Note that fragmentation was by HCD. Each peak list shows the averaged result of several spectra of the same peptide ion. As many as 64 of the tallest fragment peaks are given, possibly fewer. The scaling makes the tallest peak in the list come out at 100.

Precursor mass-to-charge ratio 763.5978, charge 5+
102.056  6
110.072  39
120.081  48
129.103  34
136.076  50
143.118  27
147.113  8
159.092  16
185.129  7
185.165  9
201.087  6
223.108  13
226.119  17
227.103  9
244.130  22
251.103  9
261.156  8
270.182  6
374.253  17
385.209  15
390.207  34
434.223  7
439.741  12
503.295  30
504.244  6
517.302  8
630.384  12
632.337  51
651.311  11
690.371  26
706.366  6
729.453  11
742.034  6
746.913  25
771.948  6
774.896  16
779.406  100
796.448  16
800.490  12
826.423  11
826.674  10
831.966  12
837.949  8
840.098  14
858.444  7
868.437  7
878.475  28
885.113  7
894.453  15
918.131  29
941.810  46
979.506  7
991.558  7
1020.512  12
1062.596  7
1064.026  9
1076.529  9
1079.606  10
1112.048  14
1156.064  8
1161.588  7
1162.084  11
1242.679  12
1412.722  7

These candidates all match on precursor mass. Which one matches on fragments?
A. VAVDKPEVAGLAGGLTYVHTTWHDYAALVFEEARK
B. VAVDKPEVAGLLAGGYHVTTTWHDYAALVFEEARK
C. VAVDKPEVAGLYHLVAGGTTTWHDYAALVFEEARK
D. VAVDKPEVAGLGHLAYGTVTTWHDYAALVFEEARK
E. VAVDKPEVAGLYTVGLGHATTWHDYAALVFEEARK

C (VAVDKPEVAGLYHLVAGGTTTWHDYAALVFEEARK). The counts of b and y ions that match are 20 for A, 20 for B, 28 for C, 20 for D and 21 for E.

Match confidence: 99%
Peak labels: 102.056 immonium E; 110.072 immonium H; 120.081 immonium F; 129.103 y1-18; 136.076 immonium Y; 143.118 a2; 147.113 y1; 159.092 immonium W; 185.129 AL internal; 201.087 EA internal; 227.103 PE internal; 244.130 DK internal; 270.182 b3; 374.253 y3; 385.209 b4; 390.207 y6(2+); 439.741 y7(2+); 503.295 y4; 632.337 y5; 690.371 b13(2+); 706.366 y12(2+); 746.913 b14(2+); 774.896 y13(2+); 779.406 y6; 796.448 b15(2+); 831.966 b16(2+); 840.098 b24(3+); 878.475 y7; 894.453 b25(3+); 918.131 b26(3+); 941.810 b27(3+); 979.506 b28(3+); 991.558 y8; 1062.596 y9; 1076.529 y19(2+); 1079.606 b11; 1112.048 y20(2+); 1161.588 y21(2+); 1162.084 y21(2+)+i; 1242.679 b12